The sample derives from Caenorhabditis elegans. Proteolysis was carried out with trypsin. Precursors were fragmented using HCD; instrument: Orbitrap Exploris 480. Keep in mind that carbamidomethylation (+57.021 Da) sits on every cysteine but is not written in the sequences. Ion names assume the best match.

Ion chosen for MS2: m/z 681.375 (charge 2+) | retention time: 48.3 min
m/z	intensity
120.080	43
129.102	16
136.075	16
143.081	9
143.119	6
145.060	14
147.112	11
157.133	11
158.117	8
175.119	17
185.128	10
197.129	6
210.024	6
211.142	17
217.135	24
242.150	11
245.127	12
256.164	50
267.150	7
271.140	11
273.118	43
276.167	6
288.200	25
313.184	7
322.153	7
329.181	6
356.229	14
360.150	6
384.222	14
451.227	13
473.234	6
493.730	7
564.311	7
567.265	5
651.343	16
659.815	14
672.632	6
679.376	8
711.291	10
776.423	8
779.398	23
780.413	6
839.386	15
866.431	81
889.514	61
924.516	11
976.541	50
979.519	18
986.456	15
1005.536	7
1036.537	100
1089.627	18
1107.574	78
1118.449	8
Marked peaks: {"136.075": "imm. Y", "145.060": "b2+", "175.119": "y1+", "245.127": "a3+", "273.118": "b3+", "288.200": "y2+", "329.181": "QIS internal", "473.234": "b5+", "679.376": "y5+", "889.514": "y7+", "976.541": "y8+", "1089.627": "y9+"}
Best hit: SGQISPIYIDLR
Confidence: 99%
Modifications: none | Matched intensity: 27% | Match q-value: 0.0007 | Protein's organism: Caenorhabditis elegans | Precursor neutral mass: 1360.735 Da